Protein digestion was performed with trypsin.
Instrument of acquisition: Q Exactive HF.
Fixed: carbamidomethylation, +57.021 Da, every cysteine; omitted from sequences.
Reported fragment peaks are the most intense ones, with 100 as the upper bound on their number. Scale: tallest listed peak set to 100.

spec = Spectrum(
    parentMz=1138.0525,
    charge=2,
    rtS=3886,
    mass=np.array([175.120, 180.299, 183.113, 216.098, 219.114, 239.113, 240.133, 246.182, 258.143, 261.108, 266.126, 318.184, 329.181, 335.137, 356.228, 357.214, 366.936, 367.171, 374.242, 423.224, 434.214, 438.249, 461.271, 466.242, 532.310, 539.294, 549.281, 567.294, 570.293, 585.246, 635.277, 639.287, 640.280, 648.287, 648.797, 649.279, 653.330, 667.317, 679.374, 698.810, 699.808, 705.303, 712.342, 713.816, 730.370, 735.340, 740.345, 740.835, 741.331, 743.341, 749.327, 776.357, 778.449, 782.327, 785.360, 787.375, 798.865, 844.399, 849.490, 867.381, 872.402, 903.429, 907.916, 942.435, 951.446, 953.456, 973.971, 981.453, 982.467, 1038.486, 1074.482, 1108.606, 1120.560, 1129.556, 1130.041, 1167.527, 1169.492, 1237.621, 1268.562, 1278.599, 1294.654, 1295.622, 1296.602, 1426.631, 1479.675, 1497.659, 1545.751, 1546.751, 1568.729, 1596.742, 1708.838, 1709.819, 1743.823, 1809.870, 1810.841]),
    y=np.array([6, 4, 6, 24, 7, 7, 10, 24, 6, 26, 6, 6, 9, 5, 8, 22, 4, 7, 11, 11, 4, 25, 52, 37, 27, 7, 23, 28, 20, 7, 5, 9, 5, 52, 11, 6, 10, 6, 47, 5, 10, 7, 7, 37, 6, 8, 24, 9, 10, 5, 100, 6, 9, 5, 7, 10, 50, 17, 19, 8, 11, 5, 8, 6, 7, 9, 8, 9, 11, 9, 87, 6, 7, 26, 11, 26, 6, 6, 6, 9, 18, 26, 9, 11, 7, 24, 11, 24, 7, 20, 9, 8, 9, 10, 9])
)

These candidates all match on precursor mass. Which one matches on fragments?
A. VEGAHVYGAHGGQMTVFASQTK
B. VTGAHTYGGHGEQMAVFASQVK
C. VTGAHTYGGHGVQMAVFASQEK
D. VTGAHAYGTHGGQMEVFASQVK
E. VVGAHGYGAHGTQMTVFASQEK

The peptide is VTGAHTYGGHGEQMAVFASQVK (B). The b and y ion matches total 0 for A, 33 for B, 14 for C, 19 for D and 0 for E.

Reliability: secure
Fragment matches: {"b2-H2O": 183.11, "int SQ": 216.10, "int FA": 219.11, "int HT": 239.11, "b3-H2O": 240.13, "y2": 246.18, "b3": 258.14, "int GAH": 266.13, "int AVF": 318.18, "b4": 329.18, "y3-H2O": 356.23, "y3-NH3": 357.21, "int TGAH": 367.17, "y3": 374.24, "a5": 438.25, "y4": 461.27, "b5": 466.24, "y5": 532.31, "a6": 539.29, "b6-H2O": 549.28, "b6": 567.29, "b13-H2O++": 639.29, "b13++": 648.29, "y6": 679.37, "b14-NH3++": 705.30, "b7-H2O": 712.34, "b14++": 713.82, "b15++": 749.33, "y7": 778.45, "b8": 787.38, "b16++": 798.87, "b9": 844.40, "y8": 849.49, "b17++": 872.40, "b18++": 907.92, "b19-H2O++": 942.44, "b19++": 951.45, "y18++": 973.97, "b10": 981.45, "b11": 1038.49, "prec-NH3++": 1129.56, "b12": 1167.53, "y11": 1237.62, "y12": 1294.65, "b14": 1426.63, "b15": 1497.66, "y15": 1545.75, "a16": 1568.73, "b16": 1596.74, "y16": 1708.84, "b17": 1743.82, "y17": 1809.87}